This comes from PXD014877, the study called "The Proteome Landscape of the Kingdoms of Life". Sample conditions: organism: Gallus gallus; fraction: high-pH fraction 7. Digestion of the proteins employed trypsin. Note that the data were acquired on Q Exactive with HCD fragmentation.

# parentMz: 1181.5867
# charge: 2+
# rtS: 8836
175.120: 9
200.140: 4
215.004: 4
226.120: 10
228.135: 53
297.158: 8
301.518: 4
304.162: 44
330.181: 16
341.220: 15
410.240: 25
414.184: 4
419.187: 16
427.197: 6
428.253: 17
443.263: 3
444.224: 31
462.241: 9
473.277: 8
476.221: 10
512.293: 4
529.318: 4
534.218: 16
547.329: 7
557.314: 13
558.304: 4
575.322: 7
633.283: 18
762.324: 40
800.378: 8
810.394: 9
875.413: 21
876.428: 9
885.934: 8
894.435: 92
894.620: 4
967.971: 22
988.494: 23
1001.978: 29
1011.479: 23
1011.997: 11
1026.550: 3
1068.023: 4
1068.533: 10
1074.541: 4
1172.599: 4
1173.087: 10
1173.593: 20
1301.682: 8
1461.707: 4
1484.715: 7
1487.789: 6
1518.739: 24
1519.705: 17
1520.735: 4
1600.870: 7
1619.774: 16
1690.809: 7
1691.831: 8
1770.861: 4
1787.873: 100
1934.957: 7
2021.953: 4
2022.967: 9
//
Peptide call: LNISFPATGC(+57.02)QK(+57.02)LIEVDDER
Confidence: high, 90%
Modified residues: carbamidomethylation on C10 and carbamidomethylation on K12 | Mass error: -2.0 ppm | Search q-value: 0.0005
What each peak is: y1+ (175.120), y2+ (304.162), y3+ (419.187), y4+ (534.218), y5+ (633.283), y6+ (762.324), y7+ (875.413), y8+ (988.494), y9+ (1173.593), y10+ (1301.682), y11+ (1461.707), y12+ (1518.739), y13+ (1619.774), y13++ (810.394), y14+ (1690.809), y15+ (1787.873), y15++ (894.435), y16+ (1934.957), y16++ (967.971), y17+ (2021.953), y17++ (1011.479), y18++ (1068.023), b2+ (228.135), b3+ (341.220), b4+ (428.253), b5+ (575.322), b13+ (1487.789), b14+ (1600.870), y15-NH3+ (1770.861), y15-NH3++ (885.934), b4-H2O+ (410.240), b5-H2O+ (557.314), a2+ (200.140), a5+ (547.329), p-H2O++ (1172.599), p-NH3++ (1173.087), y17+ isotope (2022.967)